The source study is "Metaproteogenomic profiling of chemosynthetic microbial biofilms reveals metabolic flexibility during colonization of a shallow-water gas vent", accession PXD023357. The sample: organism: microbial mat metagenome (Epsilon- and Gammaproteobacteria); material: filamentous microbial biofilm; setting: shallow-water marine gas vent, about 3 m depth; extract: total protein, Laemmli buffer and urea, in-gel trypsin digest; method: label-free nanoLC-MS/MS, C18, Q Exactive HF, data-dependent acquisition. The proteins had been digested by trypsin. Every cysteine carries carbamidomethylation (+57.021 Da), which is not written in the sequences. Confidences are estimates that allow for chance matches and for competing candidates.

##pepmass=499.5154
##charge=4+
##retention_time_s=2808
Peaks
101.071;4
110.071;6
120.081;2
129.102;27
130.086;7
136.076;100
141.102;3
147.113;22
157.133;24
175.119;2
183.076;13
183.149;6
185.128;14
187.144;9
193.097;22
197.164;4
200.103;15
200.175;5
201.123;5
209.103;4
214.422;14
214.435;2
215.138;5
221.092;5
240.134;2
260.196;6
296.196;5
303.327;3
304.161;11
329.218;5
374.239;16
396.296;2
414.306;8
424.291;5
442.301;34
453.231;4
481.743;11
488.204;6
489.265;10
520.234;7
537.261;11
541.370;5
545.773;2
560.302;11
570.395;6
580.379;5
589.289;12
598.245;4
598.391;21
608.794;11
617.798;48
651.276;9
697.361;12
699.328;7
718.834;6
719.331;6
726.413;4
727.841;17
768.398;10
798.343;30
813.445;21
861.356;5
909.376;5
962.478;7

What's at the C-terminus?
That is lysine (K).

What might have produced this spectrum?
KVTIVGYGSQGHAHAN[+0.9840]NLK - 90%; KVTIVGYGSQGHAHANN[+0.9840]LK - 10%

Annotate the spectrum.
  147.113 y1
  260.196 y2
  374.239 y3
  489.265 y4
  560.302 y5
  697.361 y6
  768.398 y7
  453.231 y8²⁺
  962.478 y9
  481.743 y9²⁺
  545.773 y10²⁺
  589.289 y11²⁺
  617.798 y12²⁺
  699.328 y13²⁺
  727.841 y14²⁺
  329.218 b3
  442.301 b4
  541.370 b5
  598.391 b6
  129.102 y1-H2O
  130.086 y1-NH3
  537.261 y10-NH3²⁺
  608.794 y12-H2O²⁺
  718.834 y14-H2O²⁺
  719.331 y14-NH3²⁺
  424.291 b4-H2O
  580.379 b6-H2O
  200.175 a2
  414.306 a4
  570.395 a6
  187.144 int. TI-CO
  193.097 int. GY-CO
  201.123 int. VT
  209.103 int. HA
  215.138 int. TI
  221.092 int. GY
  101.071 immonium Q
  110.071 immonium H
  136.076 immonium Y

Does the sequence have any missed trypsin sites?
1, on the C-terminal side of K1.

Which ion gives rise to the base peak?
m/z 136.076 represents immonium Y, namely the immonium ion of tyrosine.

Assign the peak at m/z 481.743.
Identity of m/z 481.743: y9²⁺ - the last 9 residues (GHAHANNLK), charge 2+.